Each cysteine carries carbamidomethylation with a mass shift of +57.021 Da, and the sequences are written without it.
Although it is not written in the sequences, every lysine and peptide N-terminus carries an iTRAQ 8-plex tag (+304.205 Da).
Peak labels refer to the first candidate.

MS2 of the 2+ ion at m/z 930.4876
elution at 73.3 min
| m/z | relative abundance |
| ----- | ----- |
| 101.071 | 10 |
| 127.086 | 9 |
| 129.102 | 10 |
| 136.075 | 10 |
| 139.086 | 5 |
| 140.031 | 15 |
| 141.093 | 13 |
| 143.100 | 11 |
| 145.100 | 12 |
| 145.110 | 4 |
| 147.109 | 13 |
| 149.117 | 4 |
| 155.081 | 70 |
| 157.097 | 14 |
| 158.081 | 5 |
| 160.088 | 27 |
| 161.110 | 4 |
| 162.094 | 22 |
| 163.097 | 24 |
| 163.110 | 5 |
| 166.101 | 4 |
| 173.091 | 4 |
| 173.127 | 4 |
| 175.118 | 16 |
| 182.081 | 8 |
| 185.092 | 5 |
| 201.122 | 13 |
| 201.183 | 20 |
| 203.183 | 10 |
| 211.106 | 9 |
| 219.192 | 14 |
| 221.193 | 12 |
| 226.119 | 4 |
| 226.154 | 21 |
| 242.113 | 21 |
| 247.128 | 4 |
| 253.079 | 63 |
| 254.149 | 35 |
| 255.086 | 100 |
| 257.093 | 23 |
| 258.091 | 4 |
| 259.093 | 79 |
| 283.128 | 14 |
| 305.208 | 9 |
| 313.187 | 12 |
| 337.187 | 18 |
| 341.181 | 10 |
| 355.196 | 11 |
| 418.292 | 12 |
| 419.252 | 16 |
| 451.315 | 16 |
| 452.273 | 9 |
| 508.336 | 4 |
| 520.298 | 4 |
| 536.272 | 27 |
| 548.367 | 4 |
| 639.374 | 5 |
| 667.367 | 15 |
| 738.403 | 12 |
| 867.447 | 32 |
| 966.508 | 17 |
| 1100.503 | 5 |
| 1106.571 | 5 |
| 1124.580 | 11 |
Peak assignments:
136.075: Imm-Y
182.081: y1+
283.128: y2+
305.208: intact tag
419.252: b1+
520.298: b2+
536.272: y5+
639.374: a3+
667.367: b3+
738.403: b4+
867.447: b5+
966.508: b6+
1106.571: b8-H2O+
1124.580: b8+
Candidates: {"NTFAEVTGLSPGVTY": "99%"}
PTMs: only the fixed ones; Mass error: -0.7 ppm; Matched intensity: 18%; Protein match: Fibronectin (FN1, P02751); Species: Homo sapiens; Measured neutral mass: 1858.961 Da; Termini: one end was not made by the enzyme

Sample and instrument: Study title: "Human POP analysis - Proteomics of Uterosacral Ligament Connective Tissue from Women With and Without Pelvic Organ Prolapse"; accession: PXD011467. Sample species: Homo sapiens. The study looks for proteins that differ in uterosacral ligament connective tissue between women with pelvic organ prolapse and control women. Tissue from four prolapse patients and four controls was labelled with iTRAQ, and the labelled samples were pooled and analysed together; candidates were checked by western blot. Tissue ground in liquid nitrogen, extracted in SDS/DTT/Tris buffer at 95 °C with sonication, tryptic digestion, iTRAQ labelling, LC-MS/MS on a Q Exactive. Experimental condition: material: uterosacral ligament connective tissue. The peptides come from proteins digested with trypsin. Acquisition instrument: Q Exactive.